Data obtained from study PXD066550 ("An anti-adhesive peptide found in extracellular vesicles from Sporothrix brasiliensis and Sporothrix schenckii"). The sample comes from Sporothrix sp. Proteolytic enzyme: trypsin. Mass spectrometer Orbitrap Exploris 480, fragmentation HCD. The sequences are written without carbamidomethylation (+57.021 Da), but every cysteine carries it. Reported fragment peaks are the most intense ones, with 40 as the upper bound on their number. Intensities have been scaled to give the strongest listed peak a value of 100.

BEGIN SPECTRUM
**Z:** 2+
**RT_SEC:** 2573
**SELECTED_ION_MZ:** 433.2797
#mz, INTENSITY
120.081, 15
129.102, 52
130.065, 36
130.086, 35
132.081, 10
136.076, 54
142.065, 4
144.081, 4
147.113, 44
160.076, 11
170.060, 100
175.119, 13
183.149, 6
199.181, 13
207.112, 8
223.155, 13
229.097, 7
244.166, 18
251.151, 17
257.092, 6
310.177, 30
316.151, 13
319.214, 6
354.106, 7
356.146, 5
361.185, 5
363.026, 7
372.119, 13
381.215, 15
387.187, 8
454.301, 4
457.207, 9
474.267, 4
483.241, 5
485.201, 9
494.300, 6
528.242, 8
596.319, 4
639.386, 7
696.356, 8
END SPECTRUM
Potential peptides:
- LINAPLPK	98%
Mods: none
Formula: C41H72N10O10
Error: +1.8 ppm
Backbone bonds with an ion: 4 of 7
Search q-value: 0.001
Stretches of unproven order: N3-A4, P5-L6
Fragment matches:
y(1): 147.113
y(2): 244.166
y(4): 454.301
y(6): 639.386
y(1)-H2O: 129.102
y(1)-NH3: 130.086
a(2): 199.181